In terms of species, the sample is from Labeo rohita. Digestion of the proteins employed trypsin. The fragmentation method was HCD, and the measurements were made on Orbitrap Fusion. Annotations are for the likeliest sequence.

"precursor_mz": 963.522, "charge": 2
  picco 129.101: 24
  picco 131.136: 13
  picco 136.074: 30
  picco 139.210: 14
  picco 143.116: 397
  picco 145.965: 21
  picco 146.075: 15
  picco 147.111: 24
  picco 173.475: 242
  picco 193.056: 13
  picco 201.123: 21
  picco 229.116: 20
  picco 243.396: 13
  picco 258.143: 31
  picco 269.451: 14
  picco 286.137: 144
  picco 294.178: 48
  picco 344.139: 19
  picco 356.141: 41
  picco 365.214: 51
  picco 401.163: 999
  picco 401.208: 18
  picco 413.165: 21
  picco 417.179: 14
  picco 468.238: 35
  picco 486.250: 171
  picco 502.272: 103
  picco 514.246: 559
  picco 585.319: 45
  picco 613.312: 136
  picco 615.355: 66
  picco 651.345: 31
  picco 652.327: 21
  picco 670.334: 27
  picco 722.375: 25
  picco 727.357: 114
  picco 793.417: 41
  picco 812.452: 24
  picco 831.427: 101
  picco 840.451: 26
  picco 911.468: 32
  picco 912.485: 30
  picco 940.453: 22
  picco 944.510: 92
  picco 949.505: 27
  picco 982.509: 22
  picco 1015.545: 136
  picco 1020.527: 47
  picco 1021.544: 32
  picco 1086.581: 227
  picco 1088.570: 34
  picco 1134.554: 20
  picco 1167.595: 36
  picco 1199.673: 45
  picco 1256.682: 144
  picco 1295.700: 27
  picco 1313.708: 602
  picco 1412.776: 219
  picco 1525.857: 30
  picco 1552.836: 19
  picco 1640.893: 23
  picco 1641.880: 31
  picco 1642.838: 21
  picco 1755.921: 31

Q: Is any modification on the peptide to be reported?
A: Yes, the peptide carries carbamidomethylation on the N-terminus.

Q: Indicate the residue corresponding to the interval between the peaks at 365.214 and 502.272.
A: Here the gap is 137.058, a match for histidine (H) with its residue mass of 137.059.

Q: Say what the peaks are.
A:
129.101,y1-H2O
143.116,a1
147.111,y1
201.123,int(LS)
229.116,int(DL)
258.143,a2
286.137,b2
294.178,y2
344.139,int(DDL)
365.214,y3
401.163,b3
486.250,a4
502.272,y4
514.246,b4
585.319,a5
613.312,b5
615.355,y5
652.327,b6-H2O
670.334,b6
727.357,b7
831.427,y7
911.468,b9
944.510,y8
982.509,b10
1015.545,y9
1086.581,y10
1199.673,y11
1256.682,y12
1295.700,y13-H2O
1313.708,y13
1412.776,y14
1525.857,y15
1640.893,y16
1755.921,y17

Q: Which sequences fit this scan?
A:
1. (+57.02)-IDDLVGGLAALSELHAFK [strong, 90%]

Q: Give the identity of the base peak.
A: Identity of m/z 401.163: b3 - the first 3 residues (IDD), charge 1+.

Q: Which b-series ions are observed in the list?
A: b2, b3, b4, b5, b6, b7, b9 and b10.